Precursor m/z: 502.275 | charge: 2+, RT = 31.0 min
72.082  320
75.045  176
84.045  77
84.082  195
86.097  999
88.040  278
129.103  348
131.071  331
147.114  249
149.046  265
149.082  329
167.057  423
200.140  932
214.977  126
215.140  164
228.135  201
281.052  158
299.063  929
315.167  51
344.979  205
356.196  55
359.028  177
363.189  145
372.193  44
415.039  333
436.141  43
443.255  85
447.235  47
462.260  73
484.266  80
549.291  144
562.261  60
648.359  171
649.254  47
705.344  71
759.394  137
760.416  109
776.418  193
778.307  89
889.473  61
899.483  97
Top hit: NIQVSVSEK
P(correct): 99%
PTMs: none; Explained intensity: 48%; Bonds covered: 6 of 8; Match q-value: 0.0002; Protein: Heat shock protein 101 (PF3D7_1116800, Q8IIJ8); Protein's organism: Plasmodium falciparum; Observed mass: 1002.535 Da; Residues the ladder does not order: N1-I2, S7-E8
Matched peaks:
72.082	immonium V
84.045	immonium E-H2O
84.082	immonium K-NH3
86.097	immonium L/I
129.103	y1-H2O
147.114	y1
200.140	a2
228.135	b2
315.167	int QVS
356.196	b3
363.189	y3
462.260	y4
549.291	y5
648.359	y6
759.394	y7-NH3
776.418	y7

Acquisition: Species: Plasmodium falciparum 3D7. Recorded for this sample: strain: 3D7. Digestion protease: trypsin. Spectra were acquired by HCD fragmentation; the instrument was Q Exactive HF-X.